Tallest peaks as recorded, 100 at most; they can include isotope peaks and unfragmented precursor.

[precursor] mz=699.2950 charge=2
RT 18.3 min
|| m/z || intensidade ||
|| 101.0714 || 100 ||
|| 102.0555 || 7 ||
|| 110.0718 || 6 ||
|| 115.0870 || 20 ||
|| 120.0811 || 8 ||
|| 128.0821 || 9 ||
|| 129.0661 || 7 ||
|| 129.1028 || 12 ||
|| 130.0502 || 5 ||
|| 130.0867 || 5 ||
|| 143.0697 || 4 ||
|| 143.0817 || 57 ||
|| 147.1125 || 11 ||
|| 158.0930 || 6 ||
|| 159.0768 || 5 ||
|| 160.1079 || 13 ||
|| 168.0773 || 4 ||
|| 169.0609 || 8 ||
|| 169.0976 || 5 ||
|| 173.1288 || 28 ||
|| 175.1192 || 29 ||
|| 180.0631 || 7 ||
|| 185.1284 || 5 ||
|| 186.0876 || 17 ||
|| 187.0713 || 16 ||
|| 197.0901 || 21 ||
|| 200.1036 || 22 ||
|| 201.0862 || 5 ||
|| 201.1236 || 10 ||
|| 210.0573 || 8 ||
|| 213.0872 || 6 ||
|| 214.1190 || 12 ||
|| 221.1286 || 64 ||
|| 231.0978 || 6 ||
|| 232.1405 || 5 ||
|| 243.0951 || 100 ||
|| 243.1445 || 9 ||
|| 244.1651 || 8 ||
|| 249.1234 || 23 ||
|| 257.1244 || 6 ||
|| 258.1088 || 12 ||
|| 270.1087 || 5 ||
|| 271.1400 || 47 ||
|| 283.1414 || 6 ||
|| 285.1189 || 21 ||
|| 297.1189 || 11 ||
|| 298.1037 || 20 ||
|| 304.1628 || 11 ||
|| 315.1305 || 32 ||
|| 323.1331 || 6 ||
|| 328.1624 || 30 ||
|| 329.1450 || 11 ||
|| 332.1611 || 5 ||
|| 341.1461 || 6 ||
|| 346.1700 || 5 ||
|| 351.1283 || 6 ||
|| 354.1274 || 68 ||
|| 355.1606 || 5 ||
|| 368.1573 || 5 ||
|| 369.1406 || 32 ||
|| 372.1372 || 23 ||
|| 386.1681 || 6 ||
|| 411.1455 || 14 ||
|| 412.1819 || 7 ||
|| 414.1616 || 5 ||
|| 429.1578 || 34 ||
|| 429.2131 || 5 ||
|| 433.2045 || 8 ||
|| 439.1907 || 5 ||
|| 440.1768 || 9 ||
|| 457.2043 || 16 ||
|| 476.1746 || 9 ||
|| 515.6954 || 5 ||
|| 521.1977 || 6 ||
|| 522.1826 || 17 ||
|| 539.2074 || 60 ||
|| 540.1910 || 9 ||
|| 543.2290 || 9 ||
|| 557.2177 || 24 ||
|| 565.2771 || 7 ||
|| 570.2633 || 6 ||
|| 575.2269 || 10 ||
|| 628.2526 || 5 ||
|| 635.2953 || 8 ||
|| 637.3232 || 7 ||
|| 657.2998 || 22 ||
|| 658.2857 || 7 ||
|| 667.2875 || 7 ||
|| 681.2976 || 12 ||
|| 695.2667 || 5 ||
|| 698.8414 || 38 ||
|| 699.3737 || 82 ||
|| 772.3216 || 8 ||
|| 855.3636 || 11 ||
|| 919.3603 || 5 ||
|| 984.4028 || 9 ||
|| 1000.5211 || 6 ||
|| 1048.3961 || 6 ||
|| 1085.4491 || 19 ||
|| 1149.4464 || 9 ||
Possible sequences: {"TFTEM[+15.9949]DSHEER": 0.90}
Modifications: oxidation on M5
Molecular formula: C56H84N16O24S
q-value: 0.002
Stretches of unproven order: T1-F2
Peak assignments: {"102.0555": "immonium E", "110.0718": "immonium H", "120.0811": "immonium F", "158.0930": "y1-NH3", "175.1192": "y1", "221.1286": "a2", "249.1234": "b2", "304.1628": "y2", "332.1611": "b3-H2O", "433.2045": "y3", "515.6954": "y8-H2O²⁺", "543.2290": "y9-CH4SO²⁺", "570.2633": "y4", "575.2269": "y9²⁺", "657.2998": "y5", "667.2875": "p-CH4SO²⁺", "772.3216": "y6", "855.3636": "y7-CH4SO", "919.3603": "y7", "984.4028": "y8-CH4SO", "1048.3961": "y8", "1085.4491": "y9-CH4SO", "1149.4464": "y9"}

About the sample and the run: Species in the dataset: Caenorhabditis elegans and Homo sapiens. enzyme=trypsin. Fragmentation was carried out by HCD, with Q Exactive HF as the instrument.